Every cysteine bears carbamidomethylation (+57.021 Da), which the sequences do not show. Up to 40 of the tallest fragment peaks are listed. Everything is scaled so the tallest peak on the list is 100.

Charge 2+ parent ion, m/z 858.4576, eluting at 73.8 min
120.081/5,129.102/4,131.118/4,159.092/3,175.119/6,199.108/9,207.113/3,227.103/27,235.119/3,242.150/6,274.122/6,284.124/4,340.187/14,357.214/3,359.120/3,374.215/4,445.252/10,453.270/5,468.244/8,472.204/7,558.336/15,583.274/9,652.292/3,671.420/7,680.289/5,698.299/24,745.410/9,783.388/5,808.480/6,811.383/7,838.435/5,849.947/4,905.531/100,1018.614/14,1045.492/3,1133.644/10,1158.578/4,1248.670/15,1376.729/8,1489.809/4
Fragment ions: 175.119 = y1, 199.108 = a2, 227.103 = b2, 235.119 = internal-PH, 242.150 = internal-LQ, 340.187 = b3, 359.120 = internal-QDD, 374.215 = y3, 445.252 = y4, 453.270 = y8^2, 468.244 = b4, 472.204 = internal-LQDD, 558.336 = y5, 583.274 = b5, 671.420 = y6, 680.289 = b6-18, 698.299 = b6, 745.410 = y13^2, 783.388 = a7, 808.480 = y7, 811.383 = b7, 849.947 = precursor-17^2, 905.531 = y8, 1018.614 = y9, 1045.492 = b9, 1133.644 = y10, 1158.578 = b10, 1248.670 = y11, 1376.729 = y12, 1489.809 = y13
Putative peptide: PELQDDIPHILAQAR
Chance of being right: 0.99
Close rivals: -
Mods: none
Precursor mass error: +0.2 ppm
Matched intensity: 90%
Bonds covered: 12 of 14
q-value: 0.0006
Protein match: NACHT, LRR and PYD domains-containing protein 2 (NLRP2, Q9NX02)
Neutral mass: 1714.901 Da
Specificity: one end was not made by the enzyme

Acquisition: Derived from Homo sapiens. Sample details: material: oocyte (single cell); time: germinal vesicle stage; treatment: none (immature). Digest: trypsin. Acquisition: HCD on Q Exactive HF.